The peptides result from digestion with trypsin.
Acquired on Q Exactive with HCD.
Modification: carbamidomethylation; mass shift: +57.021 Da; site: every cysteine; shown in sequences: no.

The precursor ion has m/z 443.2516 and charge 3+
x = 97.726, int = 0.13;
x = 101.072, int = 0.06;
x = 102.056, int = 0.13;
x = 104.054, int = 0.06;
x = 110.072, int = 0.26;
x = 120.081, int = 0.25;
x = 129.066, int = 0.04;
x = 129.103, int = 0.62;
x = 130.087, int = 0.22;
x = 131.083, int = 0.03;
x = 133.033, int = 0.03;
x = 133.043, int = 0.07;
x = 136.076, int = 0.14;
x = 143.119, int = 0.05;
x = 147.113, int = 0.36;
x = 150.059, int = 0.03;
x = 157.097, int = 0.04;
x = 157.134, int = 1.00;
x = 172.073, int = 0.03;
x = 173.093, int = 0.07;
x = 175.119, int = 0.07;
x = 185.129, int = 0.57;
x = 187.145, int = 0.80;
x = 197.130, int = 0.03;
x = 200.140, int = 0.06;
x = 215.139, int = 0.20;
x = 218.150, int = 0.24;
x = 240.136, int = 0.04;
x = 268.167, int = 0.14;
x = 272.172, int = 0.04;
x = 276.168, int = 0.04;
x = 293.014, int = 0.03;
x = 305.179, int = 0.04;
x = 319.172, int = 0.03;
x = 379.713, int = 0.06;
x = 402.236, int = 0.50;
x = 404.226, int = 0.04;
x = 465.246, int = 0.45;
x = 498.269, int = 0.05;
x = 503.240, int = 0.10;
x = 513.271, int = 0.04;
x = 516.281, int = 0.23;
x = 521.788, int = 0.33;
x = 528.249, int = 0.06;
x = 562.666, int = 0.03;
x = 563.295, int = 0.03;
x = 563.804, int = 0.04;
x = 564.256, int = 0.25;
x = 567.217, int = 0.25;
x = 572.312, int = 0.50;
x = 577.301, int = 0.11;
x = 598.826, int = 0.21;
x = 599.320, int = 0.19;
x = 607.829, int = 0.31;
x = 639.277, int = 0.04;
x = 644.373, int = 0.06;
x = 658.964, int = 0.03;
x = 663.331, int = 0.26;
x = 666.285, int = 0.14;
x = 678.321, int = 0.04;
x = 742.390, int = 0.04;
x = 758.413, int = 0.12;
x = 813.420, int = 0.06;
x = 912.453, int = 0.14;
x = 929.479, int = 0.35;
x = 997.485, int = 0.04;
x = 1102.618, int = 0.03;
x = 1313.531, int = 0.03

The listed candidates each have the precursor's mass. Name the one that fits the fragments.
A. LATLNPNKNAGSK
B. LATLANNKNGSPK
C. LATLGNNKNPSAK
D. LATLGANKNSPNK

LATLGNNKNPSAK, candidate C. Totals of matched b and y ions: 7 for A, 7 for B, 14 for C and 8 for D.

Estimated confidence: 0.99
Identified fragments: y1+ +K 147.11 | y2+ +A 218.15 | y3+ +S 305.18 | y4+ +P 402.24 | y5+ +N 516.28 | y6+ +K 644.37 | y7+ +N 758.41 | y7++ 379.71 | y9+ +GN 929.48 | y9++ 465.25 | y10++ +L 521.79 | y11++ +T 572.31 | y12++ +A 607.83 | b2+ +LA 185.13 | y1-H2O+ 129.10 | y1-NH3+ 130.09 | y2-H2O+ 200.14 | y5-H2O+ 498.27 | y9-NH3+ 912.45 | y10-NH3++ 513.27 | y11-NH3++ 563.80 | y12-H2O++ 598.83 | y12-NH3++ 599.32 | b3-H2O+ 268.17 | a2+ 157.13 | internal-GN 172.07 | internal-AT 173.09 | internal-TL-CO 187.15 | internal-TL-H2O 197.13 | internal-TL 215.14